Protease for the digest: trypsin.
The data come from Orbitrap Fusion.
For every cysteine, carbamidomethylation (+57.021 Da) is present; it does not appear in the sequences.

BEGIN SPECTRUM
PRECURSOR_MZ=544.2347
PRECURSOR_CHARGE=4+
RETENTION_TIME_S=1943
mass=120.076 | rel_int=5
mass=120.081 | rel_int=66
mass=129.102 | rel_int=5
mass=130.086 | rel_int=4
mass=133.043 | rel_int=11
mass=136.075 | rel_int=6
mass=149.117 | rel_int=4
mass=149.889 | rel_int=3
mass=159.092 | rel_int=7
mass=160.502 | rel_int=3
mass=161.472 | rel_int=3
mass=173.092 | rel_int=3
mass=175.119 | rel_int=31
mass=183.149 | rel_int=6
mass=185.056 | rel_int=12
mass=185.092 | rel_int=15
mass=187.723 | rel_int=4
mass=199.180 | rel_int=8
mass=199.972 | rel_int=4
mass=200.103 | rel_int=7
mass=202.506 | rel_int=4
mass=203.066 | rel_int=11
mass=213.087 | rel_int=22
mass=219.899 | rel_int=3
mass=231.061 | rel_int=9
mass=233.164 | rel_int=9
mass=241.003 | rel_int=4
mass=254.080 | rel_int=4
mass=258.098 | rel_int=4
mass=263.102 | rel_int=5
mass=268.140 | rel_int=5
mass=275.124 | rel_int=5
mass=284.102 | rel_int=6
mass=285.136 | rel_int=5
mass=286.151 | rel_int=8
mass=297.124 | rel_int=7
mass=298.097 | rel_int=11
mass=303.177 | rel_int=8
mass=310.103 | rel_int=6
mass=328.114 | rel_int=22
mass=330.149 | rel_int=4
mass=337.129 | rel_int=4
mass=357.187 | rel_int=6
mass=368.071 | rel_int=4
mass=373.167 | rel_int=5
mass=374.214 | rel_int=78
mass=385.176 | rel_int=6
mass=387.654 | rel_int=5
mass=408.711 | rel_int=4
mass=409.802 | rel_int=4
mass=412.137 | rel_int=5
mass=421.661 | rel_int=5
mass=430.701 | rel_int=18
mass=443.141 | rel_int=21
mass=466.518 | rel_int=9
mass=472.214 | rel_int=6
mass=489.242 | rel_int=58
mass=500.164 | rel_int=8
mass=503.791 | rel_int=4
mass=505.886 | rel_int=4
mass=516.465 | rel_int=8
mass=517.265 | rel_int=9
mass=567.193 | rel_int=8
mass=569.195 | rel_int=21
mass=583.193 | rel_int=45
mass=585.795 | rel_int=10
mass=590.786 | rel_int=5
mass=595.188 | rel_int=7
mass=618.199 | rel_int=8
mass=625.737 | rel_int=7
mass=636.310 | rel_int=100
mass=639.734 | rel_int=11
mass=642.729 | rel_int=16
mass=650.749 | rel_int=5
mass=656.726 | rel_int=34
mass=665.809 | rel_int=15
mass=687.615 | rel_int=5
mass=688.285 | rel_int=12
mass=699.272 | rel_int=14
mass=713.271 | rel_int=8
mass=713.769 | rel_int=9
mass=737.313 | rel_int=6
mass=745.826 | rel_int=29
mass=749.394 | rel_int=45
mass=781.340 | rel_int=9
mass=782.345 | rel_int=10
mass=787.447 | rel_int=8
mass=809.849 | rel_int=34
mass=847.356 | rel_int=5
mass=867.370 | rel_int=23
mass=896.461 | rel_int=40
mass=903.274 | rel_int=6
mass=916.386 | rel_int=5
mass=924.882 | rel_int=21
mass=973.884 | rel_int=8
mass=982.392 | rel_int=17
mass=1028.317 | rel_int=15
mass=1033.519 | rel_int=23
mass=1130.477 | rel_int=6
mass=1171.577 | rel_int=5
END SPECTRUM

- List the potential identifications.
  LPDDDGACCHHFIFDAQR, probability 0.99

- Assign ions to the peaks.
  y(5) 636.310, y(3) 374.214, Imm-F 120.081, y(4) 489.242, y(6) 749.394, y(7) 896.461, y(13)++ 809.849, y(1) 175.119, y(11)++ 745.826, y(8) 1033.519, y(14)++ 867.370, int. PDD 328.114, int. PD 213.087, y(15)++ 924.882, int. PDDD 443.141, y(16)++ 982.392, y(10)++ 665.809, int. PD-CO 185.092, b(11)++ 639.734, int. DD-CO 203.066, Imm-C(cam) 133.043, int. CH 298.097, y(9)++ 585.795, int. DD 231.061, b(12)++ isotope 713.769, y(12)++ 781.340, y(8)++ 517.265, y(2)-NH3 286.151, int. PDDDG 500.164, y(2) 303.177, b(12)++ 713.271, y(16)-NH3++ 973.884, int. AQ 200.103, int. CCHH 595.188, y(11)-NH3++ 737.313, a(2) 183.149, y(4)-NH3 472.214, y(3)-NH3 357.187, y(17)+++ 687.615, int. FD 263.102, int. HH 275.124, int. HF 285.136

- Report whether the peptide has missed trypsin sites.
  No missed sites.

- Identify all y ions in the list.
  y1, y2, y3, y4, y5, y6, y7, y8, y9, y10, y11, y12, y13, y14, y15, y16 and y17.